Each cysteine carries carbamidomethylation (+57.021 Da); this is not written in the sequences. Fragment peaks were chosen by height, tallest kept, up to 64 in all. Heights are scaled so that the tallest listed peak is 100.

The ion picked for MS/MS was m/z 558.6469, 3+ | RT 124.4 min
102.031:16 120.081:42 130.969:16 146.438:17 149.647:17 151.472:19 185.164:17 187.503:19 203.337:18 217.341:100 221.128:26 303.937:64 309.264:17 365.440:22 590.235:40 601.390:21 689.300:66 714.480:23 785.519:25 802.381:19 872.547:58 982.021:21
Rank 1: SRDCAVLSAILDLIK 0.90
Modified residues: only the fixed ones
Calculated mass: 1672.9182 Da
Precursor mass error: +0.4 ppm
Matched intensity: 37%
From protein: ATP-dependent DNA/RNA helicase DHX36 (Dhx36, Q8VHK9)
Location: 967-981
Species: Mus musculus
Precursor neutral mass: 1672.919 Da
Residues the ladder does not order: S1-A5, L11-K15
Peak annotations:
590.235 → b5
601.390 → y5
689.300 → b6
714.480 → y6
785.519 → y7
802.381 → b7
872.547 → y8

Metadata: Sample: Mus musculus. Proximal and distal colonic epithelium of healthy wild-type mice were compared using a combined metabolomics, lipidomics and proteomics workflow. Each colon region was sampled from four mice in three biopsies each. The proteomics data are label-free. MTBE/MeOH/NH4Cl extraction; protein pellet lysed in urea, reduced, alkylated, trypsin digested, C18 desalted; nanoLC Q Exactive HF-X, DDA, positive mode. Experimental condition: genotype: wild type; health: healthy. Proteolysis: trypsin. Acquisition: HCD on Q Exactive HF-X.